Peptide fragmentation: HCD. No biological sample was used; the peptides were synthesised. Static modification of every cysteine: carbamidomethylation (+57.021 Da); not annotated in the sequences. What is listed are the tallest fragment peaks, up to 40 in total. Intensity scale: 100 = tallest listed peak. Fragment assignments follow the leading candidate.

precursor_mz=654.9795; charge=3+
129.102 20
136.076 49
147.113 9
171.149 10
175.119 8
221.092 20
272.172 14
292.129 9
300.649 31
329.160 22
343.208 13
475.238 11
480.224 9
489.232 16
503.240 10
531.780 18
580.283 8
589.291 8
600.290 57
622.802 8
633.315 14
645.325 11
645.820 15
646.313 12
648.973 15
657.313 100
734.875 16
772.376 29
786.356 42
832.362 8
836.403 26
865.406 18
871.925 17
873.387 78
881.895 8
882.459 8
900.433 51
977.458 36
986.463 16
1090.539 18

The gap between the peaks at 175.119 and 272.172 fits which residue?
Difference 97.053, in line with proline (P) (residue mass 97.053).

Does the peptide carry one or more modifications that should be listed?
No, there is none to report.

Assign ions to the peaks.
175.119	y1
272.172	y2
343.208	y3
503.240	y4
600.290	y5
300.649	y5^2+
657.313	y6
329.160	y6^2+
786.356	y7
873.387	y8
986.463	y9
772.376	y14^2+
836.403	y15^2+
871.925	y16^2+
900.433	y17^2+
221.092	b2
292.129	b3
633.315	b6
977.458	b9
489.232	b9^2+
1090.539	b10
589.291	b11^2+
480.224	b9-18^2+
580.283	b11-18^2+
648.973	precursor-18^3+
136.076	immonium Y

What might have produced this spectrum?
YGAQGRWSALSEGPCAPR (confidence 0.99)

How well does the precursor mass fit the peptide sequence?
Against the calculated m/z of 654.9795, the error is 0.0 ppm.

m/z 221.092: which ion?
m/z 221.092: b2, the first 2 residues (YG), charge 1+.